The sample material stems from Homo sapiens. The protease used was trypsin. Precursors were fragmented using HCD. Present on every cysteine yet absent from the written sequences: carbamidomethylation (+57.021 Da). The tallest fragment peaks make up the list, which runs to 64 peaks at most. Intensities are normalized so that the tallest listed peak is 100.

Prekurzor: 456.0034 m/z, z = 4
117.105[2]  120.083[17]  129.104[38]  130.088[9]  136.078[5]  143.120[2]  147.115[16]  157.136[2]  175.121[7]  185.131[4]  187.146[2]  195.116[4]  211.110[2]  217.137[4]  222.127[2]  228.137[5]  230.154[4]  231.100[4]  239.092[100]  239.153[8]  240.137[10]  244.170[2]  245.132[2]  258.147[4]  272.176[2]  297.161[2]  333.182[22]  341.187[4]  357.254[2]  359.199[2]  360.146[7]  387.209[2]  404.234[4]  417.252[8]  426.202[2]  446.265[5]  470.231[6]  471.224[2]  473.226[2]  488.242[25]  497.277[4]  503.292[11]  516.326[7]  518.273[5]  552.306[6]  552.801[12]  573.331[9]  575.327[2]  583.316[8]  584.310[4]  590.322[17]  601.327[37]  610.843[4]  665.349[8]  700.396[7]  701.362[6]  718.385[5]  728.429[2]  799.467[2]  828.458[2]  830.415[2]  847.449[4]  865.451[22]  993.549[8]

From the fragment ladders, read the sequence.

In neutral form, the 4+ precursor at m/z 456.0034 has a mass of 1819.984 Da.

Beginning at water plus a proton (19.018), read the y ions from the C-terminus:
y1 147.115: +128.097 = K
y? 333.182: +186.067 = a gap that could be W, or A + D, or E + G
y? 446.265: +113.083 = L/I
y? 503.292: +57.027 = G
y? 590.322: +87.030 = S
y? 718.385: +128.063 = Q
y? 865.451: +147.066 = F
y? 993.549: +128.098 = K
What is left from the last y ion to MH+: 827.44 = unidentified residues

b ions in order from the N-terminus, measured from a proton (1.007):
b2 230.154: +229.147 = a gap that could be K + T
b3 359.199: +129.045 = E
b4 488.242: +129.043 = E
b5 601.327: +113.085 = L/I
b6 700.396: +99.069 = V
b7 828.458: +128.062 = Q

So far the sequence reads {229.147}EELVQKFQSGL{186.067}K, with masses in place of the unread parts. Any L could be I.

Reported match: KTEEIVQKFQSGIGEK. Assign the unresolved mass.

Gap 229.147 -> KT (229.143)
Gap 186.067 -> GE (186.064)
Total: 1819.968 Da calculated, 1819.984 Da from the precursor.

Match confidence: confident, 99%
Fragment annotation: imm F (120.083), y1-H2O (129.104), y1-NH3 (130.088), y1 (147.115), int. VQ (228.137), b2 (230.154), int. TE (231.100), y2-H2O (258.147), y3 (333.182), b3-H2O (341.187), b3 (359.199), int. TEE (360.146), int. QKF (404.234), y4 (446.265), b4-H2O (470.231), b4 (488.242), y9^2 (497.277), y5 (503.292), y10-NH3^2 (552.801), a5 (573.331), b5-H2O (583.316), y6 (590.322), b5 (601.327), y11^2 (610.843), b6 (700.396), y7-NH3 (701.362), y7 (718.385), b7 (828.458), y8-H2O (847.449), y8 (865.451), y9 (993.549)